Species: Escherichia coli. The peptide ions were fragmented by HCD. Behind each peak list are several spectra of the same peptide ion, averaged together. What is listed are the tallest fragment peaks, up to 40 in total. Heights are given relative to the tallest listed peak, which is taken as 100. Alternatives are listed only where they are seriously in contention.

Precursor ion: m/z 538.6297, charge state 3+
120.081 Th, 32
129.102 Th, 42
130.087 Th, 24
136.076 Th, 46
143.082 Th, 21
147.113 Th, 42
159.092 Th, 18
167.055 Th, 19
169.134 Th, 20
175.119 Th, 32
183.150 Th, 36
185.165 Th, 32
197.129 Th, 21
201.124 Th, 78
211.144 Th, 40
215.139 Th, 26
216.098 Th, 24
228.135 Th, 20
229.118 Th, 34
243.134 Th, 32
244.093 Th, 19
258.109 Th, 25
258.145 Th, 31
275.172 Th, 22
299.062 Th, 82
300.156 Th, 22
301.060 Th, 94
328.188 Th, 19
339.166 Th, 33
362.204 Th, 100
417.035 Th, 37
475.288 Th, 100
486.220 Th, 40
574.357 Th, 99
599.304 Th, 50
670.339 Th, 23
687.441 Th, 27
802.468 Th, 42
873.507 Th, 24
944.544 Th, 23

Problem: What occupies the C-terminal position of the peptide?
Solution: K, lysine.

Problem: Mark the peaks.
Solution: y1 (147.113) | y2 (275.172) | y3 (362.204) | y4 (475.288) | y5 (574.357) | y6 (687.441) | y7 (802.468) | y8 (873.507) | y9 (944.544) | b2 (243.134) | b4 (486.220) | b5 (599.304) | b6 (670.339) | y1-H2O (129.102) | y1-NH3 (130.087) | y2-NH3 (258.145) | a2 (215.139) | internal AA (143.082) | internal LS (201.124) | internal SQ (216.098) | internal NL (228.135) | internal DI (229.118) | internal EN (244.093) | internal AAD (258.109) | internal ADI (300.156) | internal DIV (328.188)

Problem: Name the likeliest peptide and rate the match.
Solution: {"LEENLAAADIVLSQK": "99%"}